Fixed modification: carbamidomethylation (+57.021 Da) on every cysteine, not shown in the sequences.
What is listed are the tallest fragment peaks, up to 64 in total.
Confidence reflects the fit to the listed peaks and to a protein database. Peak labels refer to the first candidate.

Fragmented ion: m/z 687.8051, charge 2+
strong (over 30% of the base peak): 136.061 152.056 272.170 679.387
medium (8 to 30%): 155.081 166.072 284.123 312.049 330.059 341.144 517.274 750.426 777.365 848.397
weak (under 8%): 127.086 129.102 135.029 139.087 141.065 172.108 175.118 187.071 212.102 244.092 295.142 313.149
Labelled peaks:
272.170,y2
679.387,y7-H3PO4
750.426,y8-H3PO4
848.397,y8
777.365,y7
517.274,y11-H3PO4++
284.123,EGP internal
341.144,b4
212.102,GPG internal
175.118,y1
187.071,b2
313.149,a4
244.092,b3
Best hit: GEGPGEAGGPLT[+79.9663]PR
Match probability: 0.99
Modifications: phosphorylation on T12
Formula: C54H88N17O23P
Backbone bonds with an ion: 7 of 13
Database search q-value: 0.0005
From protein: ETS domain-containing transcription factor ERF (ERF, P50548)
Location: 515-528
Organism: Homo sapiens
Measured neutral mass: 1373.596 Da
Residues whose order the peaks leave open: G1-E2, G5-E6, G8-T12

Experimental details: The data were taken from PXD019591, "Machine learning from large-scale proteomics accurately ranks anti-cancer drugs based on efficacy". In terms of species, the sample is from Homo sapiens. Conditions of this sample: material: cancer cell line. The digesting enzyme was trypsin. The experiment used Q Exactive Plus as its mass spectrometer.